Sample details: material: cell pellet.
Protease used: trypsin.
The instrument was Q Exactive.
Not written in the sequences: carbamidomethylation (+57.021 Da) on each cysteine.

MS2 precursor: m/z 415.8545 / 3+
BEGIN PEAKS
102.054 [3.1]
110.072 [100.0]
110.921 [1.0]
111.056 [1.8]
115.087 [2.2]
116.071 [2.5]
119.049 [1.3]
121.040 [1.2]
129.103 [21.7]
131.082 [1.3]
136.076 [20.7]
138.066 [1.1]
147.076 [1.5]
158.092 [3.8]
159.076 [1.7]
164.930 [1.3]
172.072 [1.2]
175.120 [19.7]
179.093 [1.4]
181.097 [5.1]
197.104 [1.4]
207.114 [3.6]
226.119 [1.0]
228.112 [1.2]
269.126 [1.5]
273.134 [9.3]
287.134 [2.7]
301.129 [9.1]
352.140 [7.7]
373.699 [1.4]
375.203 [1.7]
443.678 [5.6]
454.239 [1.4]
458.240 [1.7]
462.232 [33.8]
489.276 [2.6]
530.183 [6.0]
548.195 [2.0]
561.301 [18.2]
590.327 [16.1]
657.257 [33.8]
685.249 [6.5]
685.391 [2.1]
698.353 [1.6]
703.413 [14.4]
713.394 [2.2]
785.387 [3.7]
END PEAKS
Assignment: HYCSHVSAER
Reliability: 99%
Elemental formula: C51H76N18O17S
Mass error: +4.8 ppm
Intensity explained: 72%
Bonds covered: 7 of 9
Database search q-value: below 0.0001
Observed mass: 1244.542 Da
Order taken from the database: H1-Y2, A8-E9
Fragment ions: 110.07 H immonium; 462.23 y4; 657.26 a5; 136.08 Y immonium; 175.12 y1; 561.30 y5; 273.13 a2; 301.13 b2; 685.25 b5; 530.18 b4-H2O; 158.09 y1-NH3; 785.39 y7; 102.05 E immonium; 287.13 y2-NH3; 548.20 b4; 375.20 y3; 159.08 int SA; 698.35 y6; 131.08 int SA-CO